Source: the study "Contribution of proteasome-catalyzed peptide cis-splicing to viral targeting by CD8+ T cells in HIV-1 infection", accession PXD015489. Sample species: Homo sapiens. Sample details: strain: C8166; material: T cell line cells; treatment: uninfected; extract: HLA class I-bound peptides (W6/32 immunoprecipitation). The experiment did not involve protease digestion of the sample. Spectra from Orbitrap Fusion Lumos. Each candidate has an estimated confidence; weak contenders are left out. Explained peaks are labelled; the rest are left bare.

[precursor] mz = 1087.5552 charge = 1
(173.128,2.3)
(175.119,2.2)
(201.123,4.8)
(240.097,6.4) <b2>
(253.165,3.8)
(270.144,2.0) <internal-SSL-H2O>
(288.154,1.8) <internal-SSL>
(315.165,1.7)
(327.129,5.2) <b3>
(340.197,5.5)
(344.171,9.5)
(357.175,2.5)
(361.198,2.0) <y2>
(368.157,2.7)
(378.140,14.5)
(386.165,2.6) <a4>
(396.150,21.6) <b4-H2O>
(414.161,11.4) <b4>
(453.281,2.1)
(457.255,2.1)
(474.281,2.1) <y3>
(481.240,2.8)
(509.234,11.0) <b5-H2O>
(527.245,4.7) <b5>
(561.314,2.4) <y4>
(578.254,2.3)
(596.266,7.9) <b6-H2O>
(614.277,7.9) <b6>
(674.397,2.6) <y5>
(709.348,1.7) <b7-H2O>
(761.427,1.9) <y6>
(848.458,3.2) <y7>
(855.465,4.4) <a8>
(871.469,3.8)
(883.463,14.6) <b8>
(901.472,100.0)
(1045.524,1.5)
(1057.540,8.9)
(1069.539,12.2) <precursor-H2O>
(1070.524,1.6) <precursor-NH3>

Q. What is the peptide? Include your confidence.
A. [Gln->pyro-Glu]-QQSSLSLRW, 99%

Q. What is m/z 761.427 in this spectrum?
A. You are looking at y6 at m/z 761.427, which corresponds to the last 6 residues (SLSLRW), charge 1+.